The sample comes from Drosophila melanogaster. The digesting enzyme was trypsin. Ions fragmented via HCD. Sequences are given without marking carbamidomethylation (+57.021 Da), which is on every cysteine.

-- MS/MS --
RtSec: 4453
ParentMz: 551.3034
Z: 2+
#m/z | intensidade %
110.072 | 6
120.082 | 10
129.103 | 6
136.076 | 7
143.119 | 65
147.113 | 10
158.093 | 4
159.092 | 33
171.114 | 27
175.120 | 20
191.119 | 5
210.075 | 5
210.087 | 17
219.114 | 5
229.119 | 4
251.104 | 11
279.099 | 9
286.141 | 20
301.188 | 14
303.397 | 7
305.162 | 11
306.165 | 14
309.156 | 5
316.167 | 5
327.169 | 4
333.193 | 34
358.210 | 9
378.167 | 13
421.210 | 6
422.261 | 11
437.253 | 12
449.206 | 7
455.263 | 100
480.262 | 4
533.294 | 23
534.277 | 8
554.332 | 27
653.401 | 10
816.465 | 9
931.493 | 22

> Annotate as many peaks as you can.
y_1 +K (147.113); y_3 +PG (301.188); y_4 +G (358.210); y_5 +P (455.263); y_6 +V (554.332); y_7 +V (653.401); y_8 +Y (816.465); y_9 +D (931.493); b_2 +AV (171.114); b_3 +D (286.141); b_4 +Y (449.206); y_1-H2O (129.103); a_2 (143.119); a_4 (421.210); int(DY-CO) (251.104); int(DY) (279.099); int(PGPG) (309.156); int(VDY) (378.167); imm Y (136.076)

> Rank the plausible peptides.
* AVDYVVPGPGK [near certain]

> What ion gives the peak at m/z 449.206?
For m/z 449.206, the assignment is b_4: the first 4 residues (AVDY), charge 1+.